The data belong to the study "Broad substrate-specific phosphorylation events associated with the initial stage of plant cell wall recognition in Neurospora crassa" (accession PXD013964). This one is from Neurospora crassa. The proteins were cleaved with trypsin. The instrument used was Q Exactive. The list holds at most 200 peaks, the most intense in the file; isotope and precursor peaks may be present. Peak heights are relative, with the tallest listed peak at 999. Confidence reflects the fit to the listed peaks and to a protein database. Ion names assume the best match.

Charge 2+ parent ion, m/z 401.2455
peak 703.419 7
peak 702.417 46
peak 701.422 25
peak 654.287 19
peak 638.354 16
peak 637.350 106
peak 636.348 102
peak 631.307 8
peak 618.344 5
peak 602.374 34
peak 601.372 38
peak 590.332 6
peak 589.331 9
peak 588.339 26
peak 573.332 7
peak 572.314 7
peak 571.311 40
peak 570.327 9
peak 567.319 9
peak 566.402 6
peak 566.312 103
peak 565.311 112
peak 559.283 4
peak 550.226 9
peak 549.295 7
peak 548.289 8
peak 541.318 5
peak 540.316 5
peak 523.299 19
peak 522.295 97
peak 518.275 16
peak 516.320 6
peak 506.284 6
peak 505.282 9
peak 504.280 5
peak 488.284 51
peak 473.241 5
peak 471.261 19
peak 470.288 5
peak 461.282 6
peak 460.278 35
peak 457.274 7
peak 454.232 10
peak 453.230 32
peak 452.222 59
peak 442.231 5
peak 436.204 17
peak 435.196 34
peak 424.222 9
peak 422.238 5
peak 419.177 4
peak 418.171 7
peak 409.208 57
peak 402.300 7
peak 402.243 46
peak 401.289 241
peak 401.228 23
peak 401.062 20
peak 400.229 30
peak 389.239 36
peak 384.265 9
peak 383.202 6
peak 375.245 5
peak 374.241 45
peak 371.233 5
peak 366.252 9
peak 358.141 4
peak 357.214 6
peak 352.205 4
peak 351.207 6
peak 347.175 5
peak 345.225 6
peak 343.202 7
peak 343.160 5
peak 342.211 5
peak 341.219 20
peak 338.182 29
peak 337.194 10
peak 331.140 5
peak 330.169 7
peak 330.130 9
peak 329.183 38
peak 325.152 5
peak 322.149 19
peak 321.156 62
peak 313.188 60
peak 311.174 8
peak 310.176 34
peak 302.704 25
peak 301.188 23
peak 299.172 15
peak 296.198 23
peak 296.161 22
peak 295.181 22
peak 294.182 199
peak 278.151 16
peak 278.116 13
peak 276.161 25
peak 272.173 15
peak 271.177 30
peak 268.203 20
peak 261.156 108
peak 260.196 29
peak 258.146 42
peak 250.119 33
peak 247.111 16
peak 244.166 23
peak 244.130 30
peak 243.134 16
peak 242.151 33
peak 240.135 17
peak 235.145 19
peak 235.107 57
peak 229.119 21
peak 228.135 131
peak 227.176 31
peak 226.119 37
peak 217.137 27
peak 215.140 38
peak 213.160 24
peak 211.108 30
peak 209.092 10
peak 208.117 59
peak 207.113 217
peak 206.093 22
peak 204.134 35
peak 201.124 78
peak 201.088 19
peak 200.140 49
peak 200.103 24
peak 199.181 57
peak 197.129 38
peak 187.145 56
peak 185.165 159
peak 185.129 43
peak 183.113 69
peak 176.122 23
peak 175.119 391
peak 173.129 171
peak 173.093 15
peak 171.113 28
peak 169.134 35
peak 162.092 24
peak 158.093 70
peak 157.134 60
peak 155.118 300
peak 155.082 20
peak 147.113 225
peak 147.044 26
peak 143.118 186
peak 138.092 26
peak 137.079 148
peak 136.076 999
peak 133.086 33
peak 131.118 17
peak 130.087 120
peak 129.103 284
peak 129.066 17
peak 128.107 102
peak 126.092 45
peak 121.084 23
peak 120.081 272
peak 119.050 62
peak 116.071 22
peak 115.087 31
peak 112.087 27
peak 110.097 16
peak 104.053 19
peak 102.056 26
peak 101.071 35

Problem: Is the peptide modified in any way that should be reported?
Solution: No.

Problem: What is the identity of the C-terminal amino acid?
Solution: K, that is, lysine.

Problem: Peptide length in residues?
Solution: A total of 7 residues.

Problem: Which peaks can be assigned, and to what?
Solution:
y(1)-H2O 129.103
y(1)-NH3 130.087
y(1) 147.113
a(2) 173.129
b(2)-H2O 183.113
b(2) 201.124
y(2)-NH3 244.130
y(2) 261.156
b(3)-H2O 296.198
y(5)(2+) 301.188
y(6)-NH3(2+) 343.202
y(3)-NH3 357.214
y(3) 374.241
y(3) 13C 375.245
y(4)-NH3 471.261
y(4) 488.284
y(5) 601.372
y(6) 702.417
y(6) 13C 703.419

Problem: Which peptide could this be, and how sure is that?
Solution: VTLNLNK (99%)

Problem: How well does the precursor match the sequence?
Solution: The calculated m/z comes out at 401.2451, for an error of +1.1 ppm.

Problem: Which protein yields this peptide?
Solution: Acetolactate synthase (NCU07982, V5INN6), residues 378 to 384.